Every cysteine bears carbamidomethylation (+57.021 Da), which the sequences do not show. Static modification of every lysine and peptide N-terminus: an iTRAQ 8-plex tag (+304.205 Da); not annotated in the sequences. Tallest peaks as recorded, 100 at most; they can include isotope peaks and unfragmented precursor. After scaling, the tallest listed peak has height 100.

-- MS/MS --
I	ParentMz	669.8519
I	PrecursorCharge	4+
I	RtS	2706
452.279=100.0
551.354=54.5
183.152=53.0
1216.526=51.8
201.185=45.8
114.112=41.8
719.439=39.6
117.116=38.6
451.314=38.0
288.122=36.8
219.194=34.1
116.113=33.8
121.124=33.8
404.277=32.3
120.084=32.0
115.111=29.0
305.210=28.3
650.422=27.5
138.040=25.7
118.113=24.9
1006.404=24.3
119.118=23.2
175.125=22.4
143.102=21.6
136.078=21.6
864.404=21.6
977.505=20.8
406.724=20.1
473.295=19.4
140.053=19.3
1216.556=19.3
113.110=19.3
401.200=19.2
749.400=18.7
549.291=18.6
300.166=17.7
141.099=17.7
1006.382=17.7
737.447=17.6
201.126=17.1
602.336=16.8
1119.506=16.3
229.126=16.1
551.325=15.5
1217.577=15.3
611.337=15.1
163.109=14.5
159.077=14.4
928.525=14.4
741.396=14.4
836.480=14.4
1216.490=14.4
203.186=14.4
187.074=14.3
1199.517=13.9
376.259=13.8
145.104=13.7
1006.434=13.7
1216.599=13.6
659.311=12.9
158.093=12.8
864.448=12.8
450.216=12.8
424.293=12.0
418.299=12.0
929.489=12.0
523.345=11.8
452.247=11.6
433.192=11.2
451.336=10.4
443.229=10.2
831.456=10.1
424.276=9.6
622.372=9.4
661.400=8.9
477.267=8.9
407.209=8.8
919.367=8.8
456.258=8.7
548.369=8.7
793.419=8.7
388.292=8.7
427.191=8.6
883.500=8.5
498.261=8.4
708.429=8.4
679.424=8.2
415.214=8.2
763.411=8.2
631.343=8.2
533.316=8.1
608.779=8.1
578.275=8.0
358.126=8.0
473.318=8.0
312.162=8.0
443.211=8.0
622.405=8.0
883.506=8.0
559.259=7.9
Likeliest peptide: FVVSPITGELIPISEMSEHMR
Confidence: high, 99%
Also possible: none
Calculated monoisotopic mass: 2675.3969 Da
Precursor error: -6.9 ppm
Cleavages seen: 9 of 20
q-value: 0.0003
Precursor neutral mass: 2675.378 Da
Fragment ions: tag reporter (113.110); tag reporter (114.112); tag reporter (115.111); tag reporter (116.113); tag reporter (117.116); tag reporter (118.113); tag reporter (119.118); y1-NH3 (158.093); int(TGE) (288.122); a1 (424.293); y3 (443.211); b1 (452.279); int(PITGE) (498.261); a2 (523.345); b2 (551.354); y10 2+ (608.779); b3 (650.422); b4-H2O (719.439); b4 (737.447); y7 (919.367); y8 (1006.404); y9 (1119.506); y10-NH3 (1199.517); y10 (1216.556)

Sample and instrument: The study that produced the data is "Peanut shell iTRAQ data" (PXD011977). Sample species: Arachis hypogaea. Sample details: run type: fraction series; material: shell; extract: high-pH reversed-phase peptide fraction; itraq channels: mixed treatment conditions. Proteins were cut into peptides with trypsin. The spectra were recorded on TripleTOF 5600.